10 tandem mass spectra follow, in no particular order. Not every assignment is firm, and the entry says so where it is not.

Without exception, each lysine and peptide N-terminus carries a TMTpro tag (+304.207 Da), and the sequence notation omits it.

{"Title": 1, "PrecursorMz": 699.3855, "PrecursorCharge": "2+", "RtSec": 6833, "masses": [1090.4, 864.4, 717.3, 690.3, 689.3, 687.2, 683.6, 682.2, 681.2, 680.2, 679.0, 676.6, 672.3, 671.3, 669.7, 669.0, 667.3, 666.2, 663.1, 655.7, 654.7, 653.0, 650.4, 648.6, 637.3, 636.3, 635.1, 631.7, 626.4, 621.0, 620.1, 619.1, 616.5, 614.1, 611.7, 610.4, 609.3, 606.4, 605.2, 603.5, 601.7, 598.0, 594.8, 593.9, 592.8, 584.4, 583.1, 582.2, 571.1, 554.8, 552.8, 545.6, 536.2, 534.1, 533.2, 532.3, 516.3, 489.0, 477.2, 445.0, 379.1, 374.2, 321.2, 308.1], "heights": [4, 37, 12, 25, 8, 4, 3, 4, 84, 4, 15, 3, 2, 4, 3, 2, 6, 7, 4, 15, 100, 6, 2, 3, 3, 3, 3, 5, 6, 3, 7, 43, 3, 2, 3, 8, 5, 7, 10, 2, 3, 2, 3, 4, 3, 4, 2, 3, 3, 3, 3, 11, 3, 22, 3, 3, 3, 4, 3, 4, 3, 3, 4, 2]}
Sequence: ALEVFPEFAA (uncertain)
Assigned peaks:
308.1  y3
534.1  y5
681.2  y6
717.3  b4
864.4  b5
1090.4  b7
689.3  a4
690.3  precursor-H2O 2+
682.2  y6 13C

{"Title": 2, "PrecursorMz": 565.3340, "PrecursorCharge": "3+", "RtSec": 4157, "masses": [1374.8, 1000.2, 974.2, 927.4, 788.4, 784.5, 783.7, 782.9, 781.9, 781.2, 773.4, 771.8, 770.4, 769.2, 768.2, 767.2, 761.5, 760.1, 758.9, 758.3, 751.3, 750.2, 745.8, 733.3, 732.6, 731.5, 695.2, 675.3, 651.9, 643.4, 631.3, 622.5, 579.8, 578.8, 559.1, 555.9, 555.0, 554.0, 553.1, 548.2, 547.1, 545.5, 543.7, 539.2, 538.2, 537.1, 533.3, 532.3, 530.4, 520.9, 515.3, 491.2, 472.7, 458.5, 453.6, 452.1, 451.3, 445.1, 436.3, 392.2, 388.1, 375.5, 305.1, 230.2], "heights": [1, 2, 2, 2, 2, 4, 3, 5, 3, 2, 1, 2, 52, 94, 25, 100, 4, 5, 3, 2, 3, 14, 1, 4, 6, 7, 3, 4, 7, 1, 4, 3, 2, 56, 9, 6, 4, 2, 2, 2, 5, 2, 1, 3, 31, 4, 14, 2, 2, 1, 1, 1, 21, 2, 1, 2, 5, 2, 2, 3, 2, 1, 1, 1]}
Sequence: SPWIRPDSK (secure)
Monoisotopic mass: 1692.9808 Da
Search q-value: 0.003
Protein: Protein arginine N-methyltransferase 5 (PRMT5, O14744)
Organism: Homo sapiens
Assigned peaks:
451.3  y1
538.2  y2
750.2  y4
651.9  y8 2+
392.2  b1
675.3  b3
788.4  b4
472.7  b5 2+
578.8  b7 2+
622.5  b8 2+
733.3  y4-NH3
559.1  precursor-H2O 3+
539.2  y2 13C
751.3  y4 13C

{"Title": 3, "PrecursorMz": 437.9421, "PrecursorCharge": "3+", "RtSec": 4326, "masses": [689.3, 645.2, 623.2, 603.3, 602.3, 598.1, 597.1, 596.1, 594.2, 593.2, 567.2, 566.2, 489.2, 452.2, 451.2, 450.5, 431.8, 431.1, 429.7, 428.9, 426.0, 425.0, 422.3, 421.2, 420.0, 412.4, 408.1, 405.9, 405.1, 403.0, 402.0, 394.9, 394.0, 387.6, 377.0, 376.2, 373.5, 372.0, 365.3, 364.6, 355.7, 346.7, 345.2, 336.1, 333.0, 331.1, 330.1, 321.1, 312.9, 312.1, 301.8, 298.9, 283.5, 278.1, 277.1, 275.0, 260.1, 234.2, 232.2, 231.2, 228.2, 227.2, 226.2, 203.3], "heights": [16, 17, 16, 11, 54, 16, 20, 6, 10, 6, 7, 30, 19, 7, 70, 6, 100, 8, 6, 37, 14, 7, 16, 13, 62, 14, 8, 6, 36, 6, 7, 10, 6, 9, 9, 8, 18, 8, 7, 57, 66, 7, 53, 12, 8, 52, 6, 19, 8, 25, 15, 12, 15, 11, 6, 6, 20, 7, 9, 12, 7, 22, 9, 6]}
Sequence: AILSGDK (secure)
Monoisotopic mass: 1310.8055 Da
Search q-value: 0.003
Protein: Heat shock cognate 71 kDa protein (HSPA8, P11142)
Organism: Homo sapiens
Assigned peaks:
451.2  y1
226.2  y1 2+
566.2  y2
283.5  y2 2+
623.2  y3
312.1  y3 2+
355.7  y4 2+
412.4  y5 2+
376.2  b1
489.2  b2
602.3  b3
689.3  b4
345.2  b4 2+
431.1  b6 2+
364.6  b5-H2O 2+
431.8  precursor-H2O 3+
452.2  y1 13C
567.2  y2 13C
603.3  b3 13C

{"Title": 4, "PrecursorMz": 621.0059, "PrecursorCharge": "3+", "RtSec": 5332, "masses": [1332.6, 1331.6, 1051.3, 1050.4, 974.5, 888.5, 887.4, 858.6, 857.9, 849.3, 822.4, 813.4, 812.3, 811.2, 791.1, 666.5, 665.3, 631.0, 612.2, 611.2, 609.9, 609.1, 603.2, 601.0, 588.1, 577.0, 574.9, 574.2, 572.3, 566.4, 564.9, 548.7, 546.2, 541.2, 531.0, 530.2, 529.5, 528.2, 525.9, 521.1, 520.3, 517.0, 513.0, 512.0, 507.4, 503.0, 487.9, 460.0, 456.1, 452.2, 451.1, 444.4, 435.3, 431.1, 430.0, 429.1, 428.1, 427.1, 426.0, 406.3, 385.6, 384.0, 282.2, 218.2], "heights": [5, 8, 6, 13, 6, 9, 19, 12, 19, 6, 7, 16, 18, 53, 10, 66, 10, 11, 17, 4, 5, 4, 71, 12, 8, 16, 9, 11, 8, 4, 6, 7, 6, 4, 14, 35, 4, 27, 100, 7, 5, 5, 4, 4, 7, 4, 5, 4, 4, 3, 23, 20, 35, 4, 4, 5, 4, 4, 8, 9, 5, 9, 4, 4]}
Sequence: TTPPSVYPLAPGSAAQ (probable)
Monoisotopic mass: 1859.9954 Da
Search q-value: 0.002
Assigned peaks:
530.2  y6
601.0  y7
811.2  y9
974.5  y10
406.3  b1
507.4  b2
887.4  b6
1050.4  b7
525.9  b7 2+
574.2  b8 2+
631.0  b9 2+
1331.6  b10
666.5  b10 2+
822.4  b14 2+
857.9  b15 2+
531.0  y6 13C
812.3  y9 13C
888.5  b6 13C
1051.3  b7 13C
1332.6  b10 13C

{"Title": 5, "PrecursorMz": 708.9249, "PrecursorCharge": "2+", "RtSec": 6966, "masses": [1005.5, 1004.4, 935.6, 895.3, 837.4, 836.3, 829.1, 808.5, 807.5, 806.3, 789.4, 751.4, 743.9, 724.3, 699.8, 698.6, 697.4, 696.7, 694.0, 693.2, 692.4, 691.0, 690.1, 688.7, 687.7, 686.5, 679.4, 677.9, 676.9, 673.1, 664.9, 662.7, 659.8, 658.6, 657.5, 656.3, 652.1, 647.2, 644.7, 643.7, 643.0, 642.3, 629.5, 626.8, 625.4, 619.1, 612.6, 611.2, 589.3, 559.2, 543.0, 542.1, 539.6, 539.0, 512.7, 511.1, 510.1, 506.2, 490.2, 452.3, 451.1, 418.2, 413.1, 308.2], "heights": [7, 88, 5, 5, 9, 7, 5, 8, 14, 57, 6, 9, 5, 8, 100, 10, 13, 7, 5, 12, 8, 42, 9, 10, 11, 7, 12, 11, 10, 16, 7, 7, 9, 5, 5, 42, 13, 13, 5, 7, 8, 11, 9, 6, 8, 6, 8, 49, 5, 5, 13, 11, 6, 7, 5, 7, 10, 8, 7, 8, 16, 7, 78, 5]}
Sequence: LFQLPTPPLS (uncertain)
Assigned peaks:
413.1  y4
611.2  y6
724.3  y7
418.2  b1
693.2  b3
806.3  b4
1004.4  b6
789.4  b4-NH3
699.8  precursor-H2O 2+
694.0  b3 13C
1005.5  b6 13C

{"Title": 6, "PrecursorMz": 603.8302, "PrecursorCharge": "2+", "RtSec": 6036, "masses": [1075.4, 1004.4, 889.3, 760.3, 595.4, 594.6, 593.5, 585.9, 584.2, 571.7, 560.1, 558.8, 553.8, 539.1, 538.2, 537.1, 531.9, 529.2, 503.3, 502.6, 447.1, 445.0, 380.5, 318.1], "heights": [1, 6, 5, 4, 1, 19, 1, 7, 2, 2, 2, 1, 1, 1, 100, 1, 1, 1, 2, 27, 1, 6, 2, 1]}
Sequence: LNDLEDAL (secure)
Monoisotopic mass: 1205.6464 Da
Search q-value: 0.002
Protein: Keratin, type II cytoskeletal 1 (KRT1, P04264)
Organism: Homo sapiens
Assigned peaks:
760.3  b4
889.3  b5
1004.4  b6
594.6  precursor-H2O 2+

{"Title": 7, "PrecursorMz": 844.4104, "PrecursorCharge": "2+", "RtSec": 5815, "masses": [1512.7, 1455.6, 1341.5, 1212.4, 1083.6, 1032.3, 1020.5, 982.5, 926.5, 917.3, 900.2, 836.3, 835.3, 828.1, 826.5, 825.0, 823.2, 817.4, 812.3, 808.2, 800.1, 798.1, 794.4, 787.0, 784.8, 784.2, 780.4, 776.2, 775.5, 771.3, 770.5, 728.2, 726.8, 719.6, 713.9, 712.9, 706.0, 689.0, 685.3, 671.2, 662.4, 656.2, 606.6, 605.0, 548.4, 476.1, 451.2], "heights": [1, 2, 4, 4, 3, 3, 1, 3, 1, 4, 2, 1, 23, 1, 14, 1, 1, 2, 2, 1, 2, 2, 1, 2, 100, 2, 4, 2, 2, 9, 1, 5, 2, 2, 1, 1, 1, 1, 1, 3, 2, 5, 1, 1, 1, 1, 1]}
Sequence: GFFDPNTEENLT (secure)
Monoisotopic mass: 1686.8062 Da
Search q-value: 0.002
Assigned peaks:
917.3  y8
1032.3  y9
656.2  b3
771.3  b4
982.5  b6
1083.6  b7
1212.4  b8
1341.5  b9
1455.6  b10
835.3  precursor-H2O 2+

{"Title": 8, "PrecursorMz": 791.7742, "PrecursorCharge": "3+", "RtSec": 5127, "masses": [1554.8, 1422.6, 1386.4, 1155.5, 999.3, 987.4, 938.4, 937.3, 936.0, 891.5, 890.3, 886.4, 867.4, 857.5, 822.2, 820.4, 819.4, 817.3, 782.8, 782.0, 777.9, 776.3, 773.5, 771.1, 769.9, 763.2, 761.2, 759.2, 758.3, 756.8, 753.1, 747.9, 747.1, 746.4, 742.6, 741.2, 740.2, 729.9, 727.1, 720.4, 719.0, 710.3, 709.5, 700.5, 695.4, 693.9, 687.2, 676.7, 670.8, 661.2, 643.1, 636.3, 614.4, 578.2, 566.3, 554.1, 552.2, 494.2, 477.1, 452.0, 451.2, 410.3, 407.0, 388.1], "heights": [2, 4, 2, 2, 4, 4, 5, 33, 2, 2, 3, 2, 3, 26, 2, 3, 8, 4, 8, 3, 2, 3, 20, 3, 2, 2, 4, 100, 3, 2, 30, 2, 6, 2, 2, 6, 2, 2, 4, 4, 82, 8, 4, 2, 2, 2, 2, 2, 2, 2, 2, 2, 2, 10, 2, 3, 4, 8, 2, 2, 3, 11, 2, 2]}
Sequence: APSTPVPPS[Phospho]PAPAPGLTK (uncertain); APS[Phospho]TPVPPSPAPAPGLTK (outside chance); APST[Phospho]PVPPSPAPAPGLTK (outside chance)
The peaks do not settle the modification site.
Protein: Microspherule protein 1 (MCRS1, Q96EZ8)
Organism: Homo sapiens
Assigned peaks for the leading candidate:
451.2  y1
552.2  y2
819.4  y5
410.3  y5 2+
890.3  y6
987.4  y7
494.2  y7 2+
1155.5  y9
578.2  y9 2+
758.3  b5
857.5  b6
1386.4  b11
1554.8  b13
817.3  b14-H2O 2+
759.2  precursor-H3PO4 3+
820.4  y5 13C

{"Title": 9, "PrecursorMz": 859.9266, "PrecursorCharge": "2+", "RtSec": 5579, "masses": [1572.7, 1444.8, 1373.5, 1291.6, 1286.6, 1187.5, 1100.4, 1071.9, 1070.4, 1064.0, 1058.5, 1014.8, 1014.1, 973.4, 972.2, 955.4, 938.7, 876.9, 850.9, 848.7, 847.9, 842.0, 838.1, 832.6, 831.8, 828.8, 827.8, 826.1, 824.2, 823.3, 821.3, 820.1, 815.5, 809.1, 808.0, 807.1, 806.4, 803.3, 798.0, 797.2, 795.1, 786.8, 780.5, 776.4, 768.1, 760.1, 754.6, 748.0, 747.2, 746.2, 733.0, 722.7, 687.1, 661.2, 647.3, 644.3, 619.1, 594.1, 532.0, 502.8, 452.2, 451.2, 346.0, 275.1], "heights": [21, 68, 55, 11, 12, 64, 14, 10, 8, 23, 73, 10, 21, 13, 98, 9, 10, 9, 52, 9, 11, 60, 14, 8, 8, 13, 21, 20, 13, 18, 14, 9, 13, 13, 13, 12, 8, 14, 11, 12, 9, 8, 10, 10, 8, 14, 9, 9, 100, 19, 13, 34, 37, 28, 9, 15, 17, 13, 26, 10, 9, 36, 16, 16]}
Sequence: QWQPDVEWAQQ (secure)
Monoisotopic mass: 1717.8385 Da
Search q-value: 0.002
Protein: NADH dehydrogenase [ubiquinone] iron-sulfur protein 2, mitochondrial (NDUFS2, O75306)
Organism: Homo sapiens
Assigned peaks:
275.1  y2
346.0  y3
532.0  y4
661.2  y5
760.1  y6
972.2  y8
1100.4  y9
1286.6  y10
619.1  b2
747.2  b3
1058.5  b6
1187.5  b7
1373.5  b8
1444.8  b9
1572.7  b10
850.9  precursor-H2O 2+
973.4  y8 13C

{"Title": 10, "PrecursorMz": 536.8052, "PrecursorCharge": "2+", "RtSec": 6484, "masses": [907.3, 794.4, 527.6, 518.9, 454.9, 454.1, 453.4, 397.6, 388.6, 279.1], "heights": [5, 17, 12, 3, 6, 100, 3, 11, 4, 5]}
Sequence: MGTSLLF (favoured)
Assigned peaks:
279.1  y2
794.4  b5
907.3  b6
527.6  precursor-H2O 2+

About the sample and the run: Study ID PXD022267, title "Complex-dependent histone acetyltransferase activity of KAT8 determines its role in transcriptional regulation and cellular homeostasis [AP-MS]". Origin (species): Homo sapiens. The study examines how the acetyltransferase KAT8 acts within the NSL and MSL complexes in human cells. For this interactome part, FLAG-tagged NSL complex members (KANSL2, KANSL3, KAT8) were immunoprecipitated from THP-1 cells and compared with parental THP-1 cells, four replicates each, multiplexed with TMTpro. Sample conditions: strain: THP-1; material: cells, anti-FLAG immunoprecipitate; treatment: anti-FLAG pull-down; mixed bait: parental, FLAG-KANSL2, FLAG-KANSL3, FLAG-KAT8. Digestion enzyme: trypsin. Instrument = Orbitrap Fusion Lumos; fragmentation = CID. The fragment scans are low resolution (about ±0.5 m/z).